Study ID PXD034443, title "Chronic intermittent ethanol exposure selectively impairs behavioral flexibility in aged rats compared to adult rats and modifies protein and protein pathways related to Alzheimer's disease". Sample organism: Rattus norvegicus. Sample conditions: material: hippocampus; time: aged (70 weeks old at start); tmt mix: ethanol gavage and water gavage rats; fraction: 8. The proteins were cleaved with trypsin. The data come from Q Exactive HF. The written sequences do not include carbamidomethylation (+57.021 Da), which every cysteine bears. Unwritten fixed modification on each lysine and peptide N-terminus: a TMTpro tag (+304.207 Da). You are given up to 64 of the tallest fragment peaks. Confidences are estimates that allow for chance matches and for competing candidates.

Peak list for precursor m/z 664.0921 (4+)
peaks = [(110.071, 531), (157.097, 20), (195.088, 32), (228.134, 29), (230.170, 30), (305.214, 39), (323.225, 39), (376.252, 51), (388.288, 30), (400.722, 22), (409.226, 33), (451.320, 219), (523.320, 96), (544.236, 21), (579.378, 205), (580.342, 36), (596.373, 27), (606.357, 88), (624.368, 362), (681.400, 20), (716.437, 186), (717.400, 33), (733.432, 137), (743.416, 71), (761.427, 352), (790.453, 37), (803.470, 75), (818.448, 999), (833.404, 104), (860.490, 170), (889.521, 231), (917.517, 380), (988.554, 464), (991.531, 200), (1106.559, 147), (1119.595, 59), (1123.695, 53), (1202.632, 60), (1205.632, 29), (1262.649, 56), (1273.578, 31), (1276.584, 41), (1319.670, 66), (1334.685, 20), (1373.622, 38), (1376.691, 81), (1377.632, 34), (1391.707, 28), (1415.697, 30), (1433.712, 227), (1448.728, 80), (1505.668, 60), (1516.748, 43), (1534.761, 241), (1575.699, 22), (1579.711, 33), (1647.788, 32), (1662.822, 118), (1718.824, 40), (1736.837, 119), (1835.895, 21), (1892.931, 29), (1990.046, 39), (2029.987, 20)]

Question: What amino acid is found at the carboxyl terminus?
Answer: The residue is lysine (K).

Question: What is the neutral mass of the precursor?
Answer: Taking the proton mass 1.00728 off the m/z and then multiplying by 4 gives 2652.339 Da.

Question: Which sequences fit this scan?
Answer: AFTHGVAMTGGGGVN(deam)MGSHQK (very strong)

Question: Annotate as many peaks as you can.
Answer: 818.448 [b5+]; 110.071 [H immonium]; 988.554 [b7+]; 917.517 [b6+]; 624.368 [b3+]; 761.427 [b4+]; 1534.761 [y13+]; 889.521 [a6+]; 1433.712 [y12+]; 451.320 [y1+]; 579.378 [y2+]; 991.531 [y6+]; 716.437 [y3+]; 860.490 [y5+]; 1106.559 [y7+]; 733.432 [a4+]; 1736.837 [y15+]; 1662.822 [b15+]; 833.404 [y14++]; 523.320 [b2+]; 606.357 [b3-H2O+]; 1376.691 [y11+]; 1448.728 [b13+]; 803.470 [y4+]; 743.416 [b4-H2O+]; 1319.670 [y10+]; 1202.632 [b9-H2O+]; 1119.595 [b8+]; 1262.649 [y9+]; 376.252 [b1+]; 1516.748 [y13-H2O+]; 1718.824 [y15-H2O+]; 305.214 [tag ion]; 790.453 [a5+]; 1647.788 [y14-H2O+]; 195.088 [internal HG]; 1415.697 [y12-H2O+]; 228.134 [internal GVA]; 1892.931 [y17+]; 1205.632 [y8+]; 1391.707 [b12+]; 596.373 [a3+]; 400.722 [b5-H2O++]; 1835.895 [y16+]; 1334.685 [b11+]; 157.097 [internal GV]; 2029.987 [y18+]

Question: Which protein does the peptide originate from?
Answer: Gamma-adducin (Add3, Q62847), residues 343 to 363.